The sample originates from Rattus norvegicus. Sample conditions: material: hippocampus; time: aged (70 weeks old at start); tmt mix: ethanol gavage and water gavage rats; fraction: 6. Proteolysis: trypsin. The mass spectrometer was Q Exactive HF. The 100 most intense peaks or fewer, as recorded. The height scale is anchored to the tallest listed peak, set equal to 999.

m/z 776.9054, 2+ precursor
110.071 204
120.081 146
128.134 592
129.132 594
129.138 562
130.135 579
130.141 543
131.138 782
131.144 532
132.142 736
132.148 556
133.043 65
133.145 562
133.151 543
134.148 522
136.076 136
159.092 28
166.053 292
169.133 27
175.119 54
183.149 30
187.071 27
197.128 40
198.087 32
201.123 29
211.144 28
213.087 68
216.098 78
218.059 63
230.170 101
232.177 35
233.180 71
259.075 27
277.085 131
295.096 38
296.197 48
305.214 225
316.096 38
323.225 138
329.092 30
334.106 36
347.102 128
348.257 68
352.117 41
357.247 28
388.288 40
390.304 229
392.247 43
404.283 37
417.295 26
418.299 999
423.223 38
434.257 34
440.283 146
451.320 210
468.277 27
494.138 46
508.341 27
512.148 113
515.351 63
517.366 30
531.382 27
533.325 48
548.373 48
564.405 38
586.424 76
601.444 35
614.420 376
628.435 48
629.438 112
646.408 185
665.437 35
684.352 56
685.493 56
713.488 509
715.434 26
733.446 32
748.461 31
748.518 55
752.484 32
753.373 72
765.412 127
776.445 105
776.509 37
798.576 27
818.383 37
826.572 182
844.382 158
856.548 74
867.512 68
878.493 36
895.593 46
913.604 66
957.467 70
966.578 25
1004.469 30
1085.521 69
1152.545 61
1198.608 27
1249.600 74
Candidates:
- [TMTpro]-LPVVISQC[Carbamidomethyl]GEM[Oxidation] (confident)
PTMs: a TMTpro tag on the N-terminus, carbamidomethylation on C8 and oxidation on M11
Molecular formula: C60[13C]7H114N14[15N]2O21S2
Error: +0.1 ppm
Share of listed intensity explained: 75%
Bond coverage: 10 of 10
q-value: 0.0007
Protein: Peptidyl-prolyl cis-trans isomerase (Ppih, A6JZN2)
Position in protein: 167-177
Residues the ladder does not order: none
Marked peaks: 128.134 reporter ion, 129.132 reporter ion, 129.138 reporter ion, 130.135 reporter ion, 130.141 reporter ion, 131.138 reporter ion, 131.144 reporter ion, 132.142 reporter ion, 132.148 reporter ion, 133.043 imm(C(cam)), 133.145 reporter ion, 133.151 reporter ion, 134.148 reporter ion, 166.053 y1, 169.133 int(PV-CO), 187.071 int(GE), 197.128 int(PV), 198.087 int(SQ-H2O), 201.123 int(IS), 216.098 int(SQ), 218.059 int(C[Carbamidomethyl]G), 277.085 y2-H2O, 295.096 y2, 296.197 int(PVV), 305.214 tag ion, 329.092 int(C[Carbamidomethyl]GE-H2O), 334.106 y3-H2O, 347.102 int(C[Carbamidomethyl]GE), 352.117 y3, 390.304 a1, 418.299 b1, 494.138 y4-H2O, 512.148 y4, 515.351 b2, 586.424 a3, 614.420 b3, 685.493 a4, 713.488 b4, 798.576 a5, 826.572 b5, 895.593 b6-H2O, 913.604 b6